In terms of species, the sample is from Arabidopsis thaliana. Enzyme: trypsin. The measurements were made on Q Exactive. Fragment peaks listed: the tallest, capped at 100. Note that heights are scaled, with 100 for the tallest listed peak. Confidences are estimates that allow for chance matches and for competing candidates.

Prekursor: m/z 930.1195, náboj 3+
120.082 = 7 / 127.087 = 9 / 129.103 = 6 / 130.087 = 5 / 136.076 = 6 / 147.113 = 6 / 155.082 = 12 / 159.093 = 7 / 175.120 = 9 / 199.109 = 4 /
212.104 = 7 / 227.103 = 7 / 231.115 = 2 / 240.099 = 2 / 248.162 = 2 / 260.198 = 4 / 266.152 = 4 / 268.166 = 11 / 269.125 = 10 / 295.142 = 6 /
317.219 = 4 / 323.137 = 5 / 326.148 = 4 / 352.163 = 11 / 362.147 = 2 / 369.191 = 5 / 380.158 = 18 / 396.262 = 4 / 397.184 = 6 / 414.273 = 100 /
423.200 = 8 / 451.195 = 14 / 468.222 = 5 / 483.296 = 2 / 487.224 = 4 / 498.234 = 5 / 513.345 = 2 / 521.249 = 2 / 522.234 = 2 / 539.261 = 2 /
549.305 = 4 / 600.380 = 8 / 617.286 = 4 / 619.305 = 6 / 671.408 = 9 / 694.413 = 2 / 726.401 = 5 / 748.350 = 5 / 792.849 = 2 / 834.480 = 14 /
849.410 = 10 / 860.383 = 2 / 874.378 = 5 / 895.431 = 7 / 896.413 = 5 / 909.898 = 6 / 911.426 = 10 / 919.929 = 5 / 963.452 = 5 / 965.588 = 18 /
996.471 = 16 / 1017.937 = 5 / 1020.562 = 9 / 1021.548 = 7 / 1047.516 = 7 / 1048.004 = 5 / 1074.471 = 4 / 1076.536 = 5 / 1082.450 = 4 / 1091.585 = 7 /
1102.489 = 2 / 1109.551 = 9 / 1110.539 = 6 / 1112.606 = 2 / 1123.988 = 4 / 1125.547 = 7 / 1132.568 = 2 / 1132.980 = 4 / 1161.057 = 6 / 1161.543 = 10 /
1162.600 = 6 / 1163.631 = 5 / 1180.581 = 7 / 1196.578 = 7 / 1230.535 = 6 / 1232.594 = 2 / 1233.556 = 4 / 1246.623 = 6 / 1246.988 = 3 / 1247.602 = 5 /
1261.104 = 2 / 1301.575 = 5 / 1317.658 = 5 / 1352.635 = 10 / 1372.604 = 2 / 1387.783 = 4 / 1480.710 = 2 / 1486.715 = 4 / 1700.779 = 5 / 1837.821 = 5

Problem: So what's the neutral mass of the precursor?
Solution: 2787.337 Da, i.e. (m/z − 1.00728) × 3.

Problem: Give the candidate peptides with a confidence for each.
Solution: GPNGAAAGVGAQHSQC[+57.0215]YAAWYASVPGLK [confident]

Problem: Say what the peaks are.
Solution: 127.087 a2; 129.103 y1-H2O; 130.087 y1-NH3; 136.076 Imm-Y; 147.113 y1; 155.082 b2; 159.093 Imm-W; 212.104 internal PN; 260.198 y2; 268.166 internal PGL; 269.125 b3; 317.219 y3; 326.148 b4; 369.191 a5; 380.158 b5-NH3; 396.262 y4-H2O; 397.184 b5; 414.273 y4; 451.195 b6-NH3; 468.222 b6; 513.345 y5; 521.249 b7-H2O; 522.234 b7-NH3; 539.261 b7; 600.380 y6; 671.408 y7; 834.480 y8; 1020.562 y9; 1047.516 y19 2+; 1091.585 y10; 1125.547 y21 2+; 1161.057 y22 2+; 1196.578 y23 2+

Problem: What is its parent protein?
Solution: Pyruvate dehydrogenase E1 component subunit beta-1, mitochondrial (PDH2, Q38799), residues 149 to 176 (other genes whose proteins hold it: 1).

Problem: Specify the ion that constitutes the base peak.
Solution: m/z 414.273 is identified as y4, representing the last 4 residues (PGLK), charge 1+.

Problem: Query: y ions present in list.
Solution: y1, y2, y3, y4, y5, y6, y7, y8, y9, y10, y19, y21, y22 and y23.